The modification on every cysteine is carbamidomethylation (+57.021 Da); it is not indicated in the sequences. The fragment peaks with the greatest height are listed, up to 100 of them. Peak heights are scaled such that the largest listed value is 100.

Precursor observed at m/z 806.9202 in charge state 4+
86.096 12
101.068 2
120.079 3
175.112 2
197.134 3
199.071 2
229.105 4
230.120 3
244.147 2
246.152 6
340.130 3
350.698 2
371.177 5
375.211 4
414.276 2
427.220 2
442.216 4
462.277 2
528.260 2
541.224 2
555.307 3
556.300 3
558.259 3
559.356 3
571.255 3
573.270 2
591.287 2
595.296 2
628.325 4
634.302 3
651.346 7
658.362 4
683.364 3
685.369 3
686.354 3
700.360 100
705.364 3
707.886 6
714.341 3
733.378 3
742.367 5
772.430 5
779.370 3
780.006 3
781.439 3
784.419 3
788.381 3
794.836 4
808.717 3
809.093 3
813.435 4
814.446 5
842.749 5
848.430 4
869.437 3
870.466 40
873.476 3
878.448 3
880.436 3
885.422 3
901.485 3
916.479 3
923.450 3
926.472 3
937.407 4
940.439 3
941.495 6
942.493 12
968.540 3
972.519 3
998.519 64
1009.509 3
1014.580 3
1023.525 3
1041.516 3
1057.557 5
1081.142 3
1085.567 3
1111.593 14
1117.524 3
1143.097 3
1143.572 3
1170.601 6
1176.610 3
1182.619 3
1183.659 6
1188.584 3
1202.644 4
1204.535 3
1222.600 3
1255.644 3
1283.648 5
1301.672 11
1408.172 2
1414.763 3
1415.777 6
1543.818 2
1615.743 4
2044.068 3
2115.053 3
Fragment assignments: 246.15: y2, 700.36: y6, 870.47: y8, 941.50: y9, 998.52: y10, 1111.59: y11, 556.30: y11++, 1182.62: y12, 813.44: b9, 1041.52: b11, 1188.58: b12, 1301.67: b13, 651.35: b13++, 1414.76: b14, 707.89: b14++, 1543.82: b15, 427.22: y8-NH3++, 199.07: b2-H2O, 1023.53: b11-H2O, 1170.60: b12-H2O, 1283.65: b13-H2O, 86.10: imm(L/I), 120.08: imm(F)
Best match: ESALGAGAREVFLIEEPMAAAIGAGLPVEEAR, probability 90%
Elemental formula: C141H230N38O46S; Calculated monoisotopic mass: 3223.6547 Da; Intensity explained: 54%; Bond coverage: 13 of 31; Protein match: Cell shape-determining protein MreB (mreB, Q9RH83); Residues: 127-158; Observed mass: 3223.652 Da; Order not shown by the fragments: E1-R9, E10-V11, E16-A20, G25-L26, P27-E30, A31-R32

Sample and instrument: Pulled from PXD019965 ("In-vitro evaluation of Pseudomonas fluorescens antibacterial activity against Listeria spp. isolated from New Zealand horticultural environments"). The sample is from Pseudomonas fluorescens. Experimental condition: material: cells; medium: BHI broth; time: 24 h growth; extract: whole-cell lysate, tryptic digest. The enzyme used for digestion was trypsin. Tandem mass spectra were obtained on TripleTOF 6600.